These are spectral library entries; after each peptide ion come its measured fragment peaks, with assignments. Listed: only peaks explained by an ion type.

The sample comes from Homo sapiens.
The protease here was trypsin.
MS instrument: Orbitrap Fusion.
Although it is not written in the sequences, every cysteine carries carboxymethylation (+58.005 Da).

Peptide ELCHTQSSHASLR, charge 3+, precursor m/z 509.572
110.071|9999 Imm-H
175.119|3038 y1
215.140|4704 a2
243.134|1015 b2
292.170|3165 y5^2+
299.082|2389 internal CH
375.194|1324 y10^3+
375.238|2659 y3
379.200|826 y7^2+
428.867|1175 y11^3+
434.226|919 y8-18^2+
434.720|1222 y8-17^2+
446.275|8728 y4
493.759|2012 y9^2+
503.572|6552 precursor-18^3+
513.215|813 internal LCHT
523.204|1081 b4-18
532.219|818 b9-18^2+
553.284|1218 y10-18^2+
562.288|2507 y10^2+
583.332|3226 y5
633.791|897 y11-18^2+
634.283|1161 y11-17^2+
642.791|1597 y11^2+
670.370|1490 y6
757.401|2925 y7
885.454|1660 y8
986.506|2210 y9
Confidence in the match: 0.99

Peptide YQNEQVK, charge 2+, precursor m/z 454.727
129.103|7374 y1-18
130.087|1329 y1-17
136.076|9999 Imm-Y
147.113|2222 y1
246.183|560 y2
275.104|674 b2-17
292.131|866 b2
356.235|589 y3-18
357.216|356 y3-17
364.195|620 y6-18^2+
372.155|1896 internal QNE
374.244|439 y3
471.221|582 internal NEQV
503.289|407 y4
600.304|626 y5-17
617.333|3635 y5
728.369|2830 y6-17
745.395|945 y6
Confidence in the match: 0.99

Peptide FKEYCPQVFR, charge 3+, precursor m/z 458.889
120.081|6681 Imm-F
136.076|6446 Imm-Y
158.094|813 y1-17
175.120|5506 y1
226.119|2771 internal PQ
276.173|998 b2
293.114|763 internal EY
305.162|1969 y2-17
315.175|3178 y5-17^2+
322.189|4542 y2
323.690|2039 y5^2+
405.219|860 b3
421.259|9999 y3
531.304|761 y4-18
532.292|7179 y4-17
549.318|3375 y4
568.284|1383 b4
629.343|1512 y5-17
646.371|5239 y5
729.299|2249 b5
Confidence in the match: 0.99

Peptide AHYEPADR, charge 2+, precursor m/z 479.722
110.071|2319 Imm-H
175.119|3159 y1
181.109|2717 a2
209.104|8368 b2
372.170|1376 b3
441.211|1254 y4-17
444.206|2455 y7^2+
458.240|5820 y4
587.285|2639 y5
750.348|9999 y6
Confidence in the match: 0.99